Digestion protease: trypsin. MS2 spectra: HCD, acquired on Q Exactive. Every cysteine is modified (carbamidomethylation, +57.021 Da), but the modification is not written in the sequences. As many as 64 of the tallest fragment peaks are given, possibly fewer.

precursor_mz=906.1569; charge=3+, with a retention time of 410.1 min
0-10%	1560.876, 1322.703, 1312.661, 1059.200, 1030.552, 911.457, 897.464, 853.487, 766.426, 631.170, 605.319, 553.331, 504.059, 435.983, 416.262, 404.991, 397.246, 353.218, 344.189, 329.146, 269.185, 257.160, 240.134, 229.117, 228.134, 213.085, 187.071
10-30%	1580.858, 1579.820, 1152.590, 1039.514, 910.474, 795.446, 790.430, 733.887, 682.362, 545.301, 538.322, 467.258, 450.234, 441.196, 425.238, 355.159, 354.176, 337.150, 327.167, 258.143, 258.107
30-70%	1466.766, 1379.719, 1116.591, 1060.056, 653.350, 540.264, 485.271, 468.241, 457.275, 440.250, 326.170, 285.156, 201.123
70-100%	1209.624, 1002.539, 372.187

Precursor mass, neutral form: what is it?
2715.449 Da, the result of (m/z minus 1.00728) times 3.

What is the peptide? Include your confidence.
SLGNIIDPLDVISGIGLEDLHEQLR
Confidence: 0.99
Close rivals: none

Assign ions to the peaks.
201.123: b2 | 213.085: internal DP | 228.134: internal NI | 229.117: internal ID | 240.134: b3-18 | 258.107: internal EQ | 258.143: b3 | 285.156: internal LGN | 326.170: internal IDP | 344.189: a4 | 354.176: b4-18 | 355.159: b4-17 | 372.187: b4 | 416.262: y3 | 425.238: internal PLDV | 441.196: internal DPLD | 457.275: a5 | 467.258: b5-18 | 468.241: b5-17 | 485.271: b5 | 538.322: internal PLDVI | 545.301: y4 | 605.319: y10^2+ | 653.350: y11-17^2+ | 682.362: y5 | 733.887: y13^2+ | 790.430: y14^2+ | 795.446: y6 | 897.464: y16^2+ | 910.474: y7 | 1002.539: y18^2+ | 1039.514: y8 | 1060.056: y19^2+ | 1116.591: y20^2+ | 1152.590: y9 | 1209.624: y10 | 1322.703: y11 | 1379.719: y12 | 1466.766: y13 | 1579.820: y14

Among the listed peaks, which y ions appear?
y3, y4, y5, y6, y7, y8, y9, y10, y11, y12, y13, y14, y16, y18, y19 and y20.

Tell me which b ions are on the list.
b2, b3, b4 and b5.

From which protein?
valine--tRNA ligase (TRIADDRAFT_21001, B3RP34, Trichoplax adhaerens), residues 665 to 689.